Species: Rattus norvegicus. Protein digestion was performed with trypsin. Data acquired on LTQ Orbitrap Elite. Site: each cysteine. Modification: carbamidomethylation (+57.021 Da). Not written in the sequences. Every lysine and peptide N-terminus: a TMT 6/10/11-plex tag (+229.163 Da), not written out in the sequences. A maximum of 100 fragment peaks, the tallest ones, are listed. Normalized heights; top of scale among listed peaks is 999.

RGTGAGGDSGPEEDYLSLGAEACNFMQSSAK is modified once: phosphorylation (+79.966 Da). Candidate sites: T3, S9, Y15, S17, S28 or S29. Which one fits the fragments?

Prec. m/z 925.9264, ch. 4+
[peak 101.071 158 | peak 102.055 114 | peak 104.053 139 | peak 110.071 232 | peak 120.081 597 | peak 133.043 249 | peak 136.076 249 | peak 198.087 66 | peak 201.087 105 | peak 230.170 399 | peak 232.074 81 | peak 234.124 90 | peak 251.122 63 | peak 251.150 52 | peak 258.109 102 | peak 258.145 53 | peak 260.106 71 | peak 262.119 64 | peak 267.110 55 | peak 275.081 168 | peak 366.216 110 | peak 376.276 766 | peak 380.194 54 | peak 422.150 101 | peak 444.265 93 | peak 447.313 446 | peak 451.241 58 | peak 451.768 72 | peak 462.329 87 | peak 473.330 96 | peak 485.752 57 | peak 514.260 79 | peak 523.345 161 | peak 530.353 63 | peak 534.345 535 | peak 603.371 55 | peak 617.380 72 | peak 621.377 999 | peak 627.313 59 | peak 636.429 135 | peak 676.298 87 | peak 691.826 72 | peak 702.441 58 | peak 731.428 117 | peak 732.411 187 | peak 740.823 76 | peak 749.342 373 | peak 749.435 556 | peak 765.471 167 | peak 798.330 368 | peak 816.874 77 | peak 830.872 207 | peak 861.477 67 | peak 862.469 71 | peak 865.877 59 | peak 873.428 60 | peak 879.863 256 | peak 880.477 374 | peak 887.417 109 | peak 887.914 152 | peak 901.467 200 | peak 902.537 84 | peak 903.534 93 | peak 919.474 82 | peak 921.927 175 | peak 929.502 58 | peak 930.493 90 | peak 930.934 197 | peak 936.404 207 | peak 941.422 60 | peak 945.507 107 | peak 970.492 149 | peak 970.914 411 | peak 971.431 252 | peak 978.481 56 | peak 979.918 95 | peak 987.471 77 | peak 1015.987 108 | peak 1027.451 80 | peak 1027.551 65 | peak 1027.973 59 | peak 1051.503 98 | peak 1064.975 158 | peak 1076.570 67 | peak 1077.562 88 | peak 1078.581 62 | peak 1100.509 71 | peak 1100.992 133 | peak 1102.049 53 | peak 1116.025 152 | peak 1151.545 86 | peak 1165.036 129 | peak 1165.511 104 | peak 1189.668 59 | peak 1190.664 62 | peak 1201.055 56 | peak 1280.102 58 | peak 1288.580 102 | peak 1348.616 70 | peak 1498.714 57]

The peptide is RGTGAGGDS[Phospho]GPEEDYLSLGAEACNFMQSSAK, with the modification on S9. On the basis of b8^2 at 451.241 and b8 at 901.467, the site that fits is S9, not T3. b12^2 at 676.298, b13^2 at 740.823 and b14^2 at 798.330 will fit S9 but will not fit Y15. Supporting ion data: b14^2 at 798.330, b15^2 at 879.863 and b16^2 at 936.404. Fit: S9, not S17.

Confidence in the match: 0.99
Fragment matches: 376.276: y1, 447.313: y2, 534.345: y3, 621.377: y4, 749.435: y5, 880.477: y6, 1027.551: y7, 901.467: b8, 451.241: b8^2, 676.298: b12^2, 740.823: b13^2, 798.330: b14^2, 879.863: b15^2, 936.404: b16^2, 979.918: b17^2, 1064.975: b19^2, 603.371: y4-H2O, 731.428: y5-H2O, 732.411: y5-NH3, 366.216: y5-H2O^2, 862.469: y6-H2O, 970.492: b9-H3PO4, 485.752: b9-H3PO4^2, 514.260: b10-H3PO4^2, 627.313: b12-H3PO4^2, 691.826: b13-H3PO4^2, 749.342: b14-H3PO4^2, 830.872: b15-H3PO4^2, 887.417: b16-H3PO4^2, 930.934: b17-H3PO4^2, 970.914: b17-H2O^2, 987.471: b18-H3PO4^2, 1027.451: b18-H2O^2, 1015.987: b19-H3PO4^2, 1051.503: b20-H3PO4^2, 1116.025: b21-H3PO4^2, 1151.545: b22-H3PO4^2, 201.087: internal-AE, 232.074: internal-AC, 234.124: internal-NF-CO, 258.109: internal-GAE, 258.145: internal-SLG, 260.106: internal-MQ, 262.119: internal-NF, 275.081: internal-CN, 422.150: internal-CNF, 101.071: imm(Q), 102.055: imm(E), 104.053: imm(M), 120.081: imm(F), 133.043: imm(C(cam)), 136.076: imm(Y), 230.170: cleaved tag, 887.914: b16-H3PO4^2 iso1